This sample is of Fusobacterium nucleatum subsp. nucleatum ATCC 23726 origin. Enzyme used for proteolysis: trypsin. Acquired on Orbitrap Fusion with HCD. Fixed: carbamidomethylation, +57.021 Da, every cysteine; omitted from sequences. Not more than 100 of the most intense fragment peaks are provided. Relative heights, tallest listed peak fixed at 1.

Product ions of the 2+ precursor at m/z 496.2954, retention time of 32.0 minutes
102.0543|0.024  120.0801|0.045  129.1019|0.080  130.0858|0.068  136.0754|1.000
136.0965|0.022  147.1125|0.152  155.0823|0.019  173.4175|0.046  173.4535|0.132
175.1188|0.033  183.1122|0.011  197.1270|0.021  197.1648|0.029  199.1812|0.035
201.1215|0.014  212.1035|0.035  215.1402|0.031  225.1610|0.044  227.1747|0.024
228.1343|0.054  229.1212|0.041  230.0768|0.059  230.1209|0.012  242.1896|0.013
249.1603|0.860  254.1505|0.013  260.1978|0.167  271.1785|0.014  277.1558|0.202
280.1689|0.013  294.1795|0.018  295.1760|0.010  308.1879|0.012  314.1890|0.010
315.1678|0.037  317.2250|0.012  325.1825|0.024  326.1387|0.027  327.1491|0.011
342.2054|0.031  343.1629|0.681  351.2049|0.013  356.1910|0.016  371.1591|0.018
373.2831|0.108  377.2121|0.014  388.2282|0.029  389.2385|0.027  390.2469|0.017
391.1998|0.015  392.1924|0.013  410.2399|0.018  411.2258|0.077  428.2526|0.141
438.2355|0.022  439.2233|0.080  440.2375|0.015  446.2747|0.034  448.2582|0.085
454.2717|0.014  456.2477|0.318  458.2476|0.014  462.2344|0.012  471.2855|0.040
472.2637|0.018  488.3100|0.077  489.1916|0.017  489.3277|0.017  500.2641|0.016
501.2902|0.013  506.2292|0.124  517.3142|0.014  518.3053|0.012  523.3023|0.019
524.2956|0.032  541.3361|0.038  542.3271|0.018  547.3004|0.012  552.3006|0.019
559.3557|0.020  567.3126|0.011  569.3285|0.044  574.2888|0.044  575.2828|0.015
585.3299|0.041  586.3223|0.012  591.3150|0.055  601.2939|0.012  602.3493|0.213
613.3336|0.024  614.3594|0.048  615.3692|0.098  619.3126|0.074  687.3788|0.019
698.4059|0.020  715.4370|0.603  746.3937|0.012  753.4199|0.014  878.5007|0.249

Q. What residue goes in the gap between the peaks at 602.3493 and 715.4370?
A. Between the peaks lies a gap of 113.0877, matching leucine or isoleucine (L/I), for which the residue mass is 113.0841.

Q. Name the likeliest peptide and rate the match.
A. LYLNDLIK, probability 99%

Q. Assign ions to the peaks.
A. y1-H2O+ 129.1019 | y1-NH3+ 130.0858 | imm(Y) 136.0754 | y1+ 147.1125 | int. LI-CO 199.1812 | int. LI 227.1747 | int. LN 228.1343 | int. DL 229.1212 | int. ND 230.0768 | a2+ 249.1603 | y2+ 260.1978 | b2+ 277.1558 | int. DLI 342.2054 | int. LND 343.1629 | y3+ 373.2831 | int. YLN 391.1998 | int. LNDL 456.2477 | y4-NH3+ 471.2855 | y4+ 488.3100 | int. YLND 506.2292 | y5-NH3+ 585.3299 | a5+ 591.3150 | b5-H2O+ 601.2939 | y5+ 602.3493 | b5+ 619.3126 | y6-NH3+ 698.4059 | y6+ 715.4370 | y7+ 878.5007

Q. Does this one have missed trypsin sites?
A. Zero.